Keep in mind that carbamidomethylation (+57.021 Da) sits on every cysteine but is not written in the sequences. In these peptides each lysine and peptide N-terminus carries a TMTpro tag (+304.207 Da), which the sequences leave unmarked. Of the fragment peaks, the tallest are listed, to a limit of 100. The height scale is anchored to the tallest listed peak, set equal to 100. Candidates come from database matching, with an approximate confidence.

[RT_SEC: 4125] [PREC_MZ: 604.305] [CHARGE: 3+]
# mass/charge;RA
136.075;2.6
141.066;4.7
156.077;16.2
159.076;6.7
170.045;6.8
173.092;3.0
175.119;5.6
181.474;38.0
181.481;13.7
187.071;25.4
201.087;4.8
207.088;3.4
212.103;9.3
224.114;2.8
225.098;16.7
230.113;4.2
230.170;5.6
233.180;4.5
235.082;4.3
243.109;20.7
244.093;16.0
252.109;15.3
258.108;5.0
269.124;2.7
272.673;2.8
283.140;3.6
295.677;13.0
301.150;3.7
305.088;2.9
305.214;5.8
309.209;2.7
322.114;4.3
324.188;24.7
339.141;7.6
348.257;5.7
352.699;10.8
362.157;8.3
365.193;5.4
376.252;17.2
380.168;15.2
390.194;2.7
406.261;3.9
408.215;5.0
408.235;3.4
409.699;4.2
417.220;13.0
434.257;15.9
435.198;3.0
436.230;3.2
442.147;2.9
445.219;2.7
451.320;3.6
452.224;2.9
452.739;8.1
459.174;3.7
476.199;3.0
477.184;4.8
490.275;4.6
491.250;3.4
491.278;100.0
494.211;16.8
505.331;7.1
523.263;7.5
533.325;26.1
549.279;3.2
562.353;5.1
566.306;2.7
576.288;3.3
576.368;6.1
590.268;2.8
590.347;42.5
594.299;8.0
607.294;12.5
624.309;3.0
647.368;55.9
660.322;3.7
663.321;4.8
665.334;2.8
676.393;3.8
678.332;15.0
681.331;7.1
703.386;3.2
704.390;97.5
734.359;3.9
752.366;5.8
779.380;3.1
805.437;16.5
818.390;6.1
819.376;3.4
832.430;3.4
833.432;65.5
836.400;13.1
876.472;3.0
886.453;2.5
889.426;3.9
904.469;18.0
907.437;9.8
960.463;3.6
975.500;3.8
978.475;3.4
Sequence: ADVGGEAAGTAINHSH - 99%
Calculated monoisotopic mass: 1809.8930 Da | Explained intensity: 70% | Bond coverage: 15 of 15 | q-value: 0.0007 | Source protein: BTB/POZ domain-containing protein 17 (Btbd17, Q9DB72)
Peaks accounted for: 141.066 int GT-H2O | 156.077 y1+ | 159.076 int GT | 173.092 int TA | 187.071 int GE | 201.087 int EA | 212.103 int AGT-H2O | 224.114 int NH-CO | 225.098 y2-H2O+ | 230.113 int AGT | 243.109 y2+ | 244.093 int GGE | 252.109 int NH | 258.108 int GEA | 301.150 int AAGT | 305.214 tag ion | 339.141 int NHS | 348.257 a1+ | 362.157 y3-H2O+ | 365.193 int INH | 376.252 b1+ | 380.168 y3+ | 390.194 y7++ | 409.699 y8-H2O++ | 436.230 int AINH | 445.219 y9-H2O++ | 452.224 int INHS | 476.199 y4-H2O+ | 477.184 y4-NH3+ | 491.278 b2+ | 494.211 y4+ | 562.353 a3+ | 590.268 y5-NH3+ | 590.347 b3+ | 607.294 y5+ | 647.368 b4+ | 660.322 y6-H2O+ | 676.393 a5+ | 678.332 y6+ | 704.390 b5+ | 779.380 y7+ | 805.437 a6+ | 818.390 y8-H2O+ | 819.376 y8-NH3+ | 833.432 b6+ | 836.400 y8+ | 876.472 a7+ | 886.453 b7-H2O+ | 889.426 y9-H2O+ | 904.469 b7+ | 907.437 y9+ | 960.463 y10-H2O+ | 975.500 b8+ | 978.475 y10+

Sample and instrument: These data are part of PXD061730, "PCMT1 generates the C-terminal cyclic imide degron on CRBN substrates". Species in the dataset: Homo sapiens and Mus musculus. Sample details: run type: fraction series; material: hippocampus; tmt channels: wild type and Crbn knockout mice (4 each); fraction: 10. Proteins were subjected to digestion with trypsin. Instrument: Orbitrap Eclipse (fragmentation by HCD).